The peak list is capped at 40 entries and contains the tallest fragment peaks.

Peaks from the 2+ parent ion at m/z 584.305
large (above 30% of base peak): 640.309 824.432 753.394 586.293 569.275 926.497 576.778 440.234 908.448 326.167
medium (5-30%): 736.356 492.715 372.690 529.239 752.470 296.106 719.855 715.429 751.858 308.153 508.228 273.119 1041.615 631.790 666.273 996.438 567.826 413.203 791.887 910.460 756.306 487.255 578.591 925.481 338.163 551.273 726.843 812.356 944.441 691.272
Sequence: ELTALAEQHR - 99%
Molecular formula: C49H82N16O17 | Theoretical neutral mass: 1166.6044 Da | Explained intensity: 36% | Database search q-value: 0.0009 | From protein: Golgin subfamily A member 4 (Golga4, Q91VW5) | Residues the ladder does not order: E1-L2, Q8-R10
Peaks accounted for:
| m/z | ion |
|---|---|
| 440.234 | y3 |
| 569.275 | y4 |
| 640.309 | y5 |
| 753.394 | y6 |
| 824.432 | y7 |
| 925.481 | y8 |
| 551.273 | y4-H2O |
| 908.448 | y8-NH3 |
| 326.167 | b3-H2O |

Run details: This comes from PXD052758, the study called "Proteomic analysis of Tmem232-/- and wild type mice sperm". Organism of origin: Mus musculus. Recorded for this sample: material: sperm from caudal epididymis; time: 8 weeks old; multiplexed genotypes: Tmem232 knockout and wild type. Digestion was done with trypsin. MS instrument: timsTOF Pro. Processing: isotope clusters collapsed and converted to charge 1; other peaks left as measured.